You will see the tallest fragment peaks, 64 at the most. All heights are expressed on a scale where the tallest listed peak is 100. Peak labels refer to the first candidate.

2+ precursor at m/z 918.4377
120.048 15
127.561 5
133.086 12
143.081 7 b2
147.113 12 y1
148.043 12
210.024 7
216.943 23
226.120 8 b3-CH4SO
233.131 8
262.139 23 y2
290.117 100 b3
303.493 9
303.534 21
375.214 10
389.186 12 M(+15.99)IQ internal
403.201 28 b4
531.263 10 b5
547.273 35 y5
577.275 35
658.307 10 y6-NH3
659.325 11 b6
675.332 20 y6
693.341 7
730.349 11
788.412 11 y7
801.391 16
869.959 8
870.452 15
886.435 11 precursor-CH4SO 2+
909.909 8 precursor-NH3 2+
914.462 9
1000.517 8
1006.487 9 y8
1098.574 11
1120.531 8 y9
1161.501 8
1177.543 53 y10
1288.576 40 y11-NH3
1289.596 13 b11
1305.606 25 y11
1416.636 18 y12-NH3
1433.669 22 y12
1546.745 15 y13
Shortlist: {"AAM(+15.99)IQQGNW(+31.99)IQGDIDK": "90%"}
Elemental formula: C77H122N22O28S
Theoretical neutral mass: 1834.8520 Da
Mass error: +4.8 ppm
From protein: Extracellular solute-binding protein (KB449_26640, A0ABT6TP79)
Location: 285-300
Precursor neutral mass: 1834.861 Da
Residues whose order the peaks leave open: G12-I14

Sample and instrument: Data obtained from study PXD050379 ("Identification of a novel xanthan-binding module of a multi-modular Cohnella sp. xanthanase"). Sample source (organism): Cohnella sp. The sample: strain: 56 VKM B-36720; genome: JAZDQE000000000; material: culture supernatant (secretome); extract: in-gel tryptic digest. Peptides were generated by digestion with trypsin. Precursors were fragmented using HCD; instrument: Q Exactive HF.